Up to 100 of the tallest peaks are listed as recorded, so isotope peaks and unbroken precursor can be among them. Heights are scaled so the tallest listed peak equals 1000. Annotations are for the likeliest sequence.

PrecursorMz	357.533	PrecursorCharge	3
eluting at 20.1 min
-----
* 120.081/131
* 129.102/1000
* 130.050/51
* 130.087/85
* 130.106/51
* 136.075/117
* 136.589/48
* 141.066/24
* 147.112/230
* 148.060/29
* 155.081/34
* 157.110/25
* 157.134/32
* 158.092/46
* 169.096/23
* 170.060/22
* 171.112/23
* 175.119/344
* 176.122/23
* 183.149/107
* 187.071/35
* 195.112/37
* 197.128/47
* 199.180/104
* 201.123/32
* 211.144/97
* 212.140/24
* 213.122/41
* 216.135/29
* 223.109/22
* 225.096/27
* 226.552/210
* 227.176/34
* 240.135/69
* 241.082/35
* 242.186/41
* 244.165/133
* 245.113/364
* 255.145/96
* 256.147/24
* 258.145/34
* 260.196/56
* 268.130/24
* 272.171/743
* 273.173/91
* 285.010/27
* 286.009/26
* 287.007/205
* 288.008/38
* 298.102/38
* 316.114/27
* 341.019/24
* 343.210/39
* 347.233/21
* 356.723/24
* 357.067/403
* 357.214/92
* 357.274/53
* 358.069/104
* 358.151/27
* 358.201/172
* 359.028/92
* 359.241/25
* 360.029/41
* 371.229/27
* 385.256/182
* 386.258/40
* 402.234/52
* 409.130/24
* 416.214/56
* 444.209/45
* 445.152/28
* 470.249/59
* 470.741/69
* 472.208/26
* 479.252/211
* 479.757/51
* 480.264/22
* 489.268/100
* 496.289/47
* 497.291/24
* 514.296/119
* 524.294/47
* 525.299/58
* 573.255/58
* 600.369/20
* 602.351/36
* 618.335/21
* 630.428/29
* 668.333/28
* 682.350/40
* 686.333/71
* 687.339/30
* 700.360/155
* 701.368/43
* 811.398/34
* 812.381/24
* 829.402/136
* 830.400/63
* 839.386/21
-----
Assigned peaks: y(1) +R 175.119 | y(2) +P 272.171 | y(2)++ 136.589 | y(3) +L 385.256 | y(4) +E 514.296 | y(6) +GE 700.360 | y(7) +E 829.402 | y(8)++ +K 479.252 | b(2) +IK 242.186 | b(3) +E 371.229 | b(6) +GEE 686.333 | y(1)-NH3 158.092 | y(2)-NH3 255.145 | y(4)-H2O 496.289 | y(6)-H2O 682.350 | y(7)-H2O 811.398 | y(7)-NH3 812.381 | y(8)-H2O++ 470.249 | y(8)-NH3++ 470.741 | EGE-H2O internal 298.102 | EGE internal 316.114 | KEGE internal 444.209 | EGEE internal 445.152 | y(1) isotope 176.122 | y(2)-NH3 isotope 256.147 | y(2) isotope 273.173 | y(3) isotope 386.258 | y(8)++ isotope 479.757 | y(4)-H2O isotope 497.291 | b(6) isotope 687.339 | y(6) isotope 701.368 | y(7) isotope 830.400
Top hit: IKEGEELPR
How sure: possible, 50%
Runners-up: LKEGEELPR (possible, 50%)
The I/L forms fit the peaks equally well.
Measured neutral mass: 1069.577 Da

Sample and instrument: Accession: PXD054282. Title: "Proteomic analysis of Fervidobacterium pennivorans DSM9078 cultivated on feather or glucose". Sample organism: Fervidobacterium pennivorans DSM 9078. Sample details: strain: DSM 9078; genome: CP003260. Enzymatic digestion was performed using trypsin. Instrument for these spectra: Orbitrap Exploris 480.